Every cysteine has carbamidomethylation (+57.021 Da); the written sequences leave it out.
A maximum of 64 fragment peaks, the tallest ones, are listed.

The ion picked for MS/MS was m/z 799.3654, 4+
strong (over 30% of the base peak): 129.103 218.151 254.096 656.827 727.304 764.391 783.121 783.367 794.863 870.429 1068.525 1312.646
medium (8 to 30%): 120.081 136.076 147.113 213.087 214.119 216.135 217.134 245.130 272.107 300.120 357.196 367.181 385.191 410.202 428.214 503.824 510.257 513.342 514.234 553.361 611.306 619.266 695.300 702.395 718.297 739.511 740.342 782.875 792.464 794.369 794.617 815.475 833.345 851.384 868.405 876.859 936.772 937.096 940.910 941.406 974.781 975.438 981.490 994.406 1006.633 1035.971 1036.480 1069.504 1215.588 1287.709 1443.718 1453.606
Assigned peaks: y1 at 147.113, y2 at 218.151, y4 at 510.257, y5 at 611.306, y6 at 740.342, y7 at 868.405, y8 at 981.490, y9 at 1068.525, y10 at 1215.588, y11 at 1312.646, y11^2 at 656.827, y13^2 at 764.391, y15^2 at 870.429, y18^2 at 1035.971, y1-H2O at 129.103, y7-NH3 at 851.384, b2-NH3 at 272.107, b3-NH3 at 385.191, b4-NH3 at 514.234, p-H2O^4 at 794.617, p-NH3^4 at 794.863, internal DP at 213.087, internal SK at 216.135, internal PF-CO at 217.134, internal PF at 245.130, internal PDS at 300.120, internal PDSK at 428.214, Imm-F at 120.081, Imm-Y at 136.076, y18^2 iso1 at 1036.480
Leading candidate: CKLEEMGFKDTDPDSKPFSLQETYEAK with an M+1 precursor
Confidence: fairly confident, 90%
Other candidates: none found
Modified residues: only the fixed ones; Calculated monoisotopic mass: 3192.4631 Da; Bonds covered: 13 of 26; Order not fixed by the main ion series: C1-K9, D10-D12, P13-D14, S15-K16, Y24-E25

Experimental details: Sample source (organism): Homo sapiens. Enzyme used for proteolysis: trypsin. Peptides were fragmented with HCD.